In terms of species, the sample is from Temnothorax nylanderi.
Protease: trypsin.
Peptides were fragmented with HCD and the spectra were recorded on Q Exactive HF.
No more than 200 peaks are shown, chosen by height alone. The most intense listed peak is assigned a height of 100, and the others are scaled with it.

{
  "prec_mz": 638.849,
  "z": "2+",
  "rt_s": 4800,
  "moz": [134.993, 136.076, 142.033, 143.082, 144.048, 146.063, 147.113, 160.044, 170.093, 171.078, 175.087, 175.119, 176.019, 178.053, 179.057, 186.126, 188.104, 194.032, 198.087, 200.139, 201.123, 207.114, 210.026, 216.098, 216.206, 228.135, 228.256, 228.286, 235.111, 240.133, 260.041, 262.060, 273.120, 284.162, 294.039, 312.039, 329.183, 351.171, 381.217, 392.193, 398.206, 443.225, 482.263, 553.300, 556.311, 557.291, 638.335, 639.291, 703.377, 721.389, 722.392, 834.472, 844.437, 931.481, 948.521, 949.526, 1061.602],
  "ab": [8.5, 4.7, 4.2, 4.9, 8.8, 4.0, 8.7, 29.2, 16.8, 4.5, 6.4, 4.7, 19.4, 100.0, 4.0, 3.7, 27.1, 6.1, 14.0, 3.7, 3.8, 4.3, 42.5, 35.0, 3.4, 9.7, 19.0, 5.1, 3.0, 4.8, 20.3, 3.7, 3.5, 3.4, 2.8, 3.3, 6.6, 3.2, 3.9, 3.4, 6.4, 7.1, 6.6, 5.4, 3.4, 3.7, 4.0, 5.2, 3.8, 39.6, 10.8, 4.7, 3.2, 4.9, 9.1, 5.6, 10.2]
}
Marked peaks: y1 (147.113) | a2 (188.104) | b2-18 (198.087) | b2 (216.098) | internal-PAA (240.133) | b3 (329.183) | y3 (381.217) | b4 (443.225) | y4 (482.263) | y5 (553.300) | b5 (556.311) | y7-18 (703.377) | y7 (721.389) | y7 M+1 (722.392) | y8 (834.472) | y9 (948.521) | y9 M+1 (949.526) | y10 (1061.602)
Candidate: [+57.0215]-SALNLPAATSFK
Probability correct: 75%
Runners-up: none of these (25%)